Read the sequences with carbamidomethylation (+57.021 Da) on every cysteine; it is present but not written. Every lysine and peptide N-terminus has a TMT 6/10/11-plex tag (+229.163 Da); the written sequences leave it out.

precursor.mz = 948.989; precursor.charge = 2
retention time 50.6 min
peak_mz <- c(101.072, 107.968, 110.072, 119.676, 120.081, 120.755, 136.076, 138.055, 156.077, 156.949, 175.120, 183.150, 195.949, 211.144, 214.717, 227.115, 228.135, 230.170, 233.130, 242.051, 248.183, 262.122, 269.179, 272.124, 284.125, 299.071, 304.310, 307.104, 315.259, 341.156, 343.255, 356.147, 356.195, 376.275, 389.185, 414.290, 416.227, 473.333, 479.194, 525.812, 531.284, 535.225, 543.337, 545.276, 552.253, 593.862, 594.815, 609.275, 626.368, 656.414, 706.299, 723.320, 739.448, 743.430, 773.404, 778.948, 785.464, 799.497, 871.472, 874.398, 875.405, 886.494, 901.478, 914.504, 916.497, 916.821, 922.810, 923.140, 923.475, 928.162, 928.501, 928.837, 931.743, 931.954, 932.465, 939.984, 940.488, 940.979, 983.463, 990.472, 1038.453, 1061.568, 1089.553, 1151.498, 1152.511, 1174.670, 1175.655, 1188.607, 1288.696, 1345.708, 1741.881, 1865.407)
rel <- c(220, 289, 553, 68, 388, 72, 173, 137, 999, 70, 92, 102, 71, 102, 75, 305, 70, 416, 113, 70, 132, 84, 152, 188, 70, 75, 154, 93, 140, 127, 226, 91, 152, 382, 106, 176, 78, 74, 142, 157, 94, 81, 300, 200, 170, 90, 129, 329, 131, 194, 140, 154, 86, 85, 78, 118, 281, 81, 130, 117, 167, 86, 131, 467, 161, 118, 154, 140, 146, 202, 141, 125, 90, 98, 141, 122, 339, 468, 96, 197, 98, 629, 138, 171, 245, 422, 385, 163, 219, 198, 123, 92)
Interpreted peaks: y1 156.077, y2 227.115, y3 341.156, y5 552.253, y6 609.275, y7 723.320, y9 983.463, b1 343.255, b2 414.290, b3 543.337, b4 656.414, b5 785.464, b6 914.504, b7 1061.568, b8 1174.670, b9 1288.696, b10 1345.708, b14 1741.881, y5-NH3 535.225, y7-NH3 706.299, a1 315.259, parent-H2O²⁺ 939.984, parent-NH3²⁺ 940.488, internal IN 228.135, Imm-H 110.072, Imm-F 120.081, cleaved tag 230.170
Possible identities: {"LAELEEFINGPNNAH": "99%"}
Modifications: only the fixed ones
Formula: C81[13C]4H130N21[15N]O27
Explained intensity: 46%
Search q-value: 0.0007
Termini: one end was not made by the enzyme
Order not fixed by the main ion series: P11-N12

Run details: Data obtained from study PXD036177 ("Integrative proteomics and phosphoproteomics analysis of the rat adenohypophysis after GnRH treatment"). Taxon: Rattus norvegicus. Sample details: material: adenohypophysis; multiplexed conditions: negative control and GnRH (gonadorelin) treated. The peptides result from digestion with trypsin. Instrument = Q Exactive HF; fragmentation = HCD.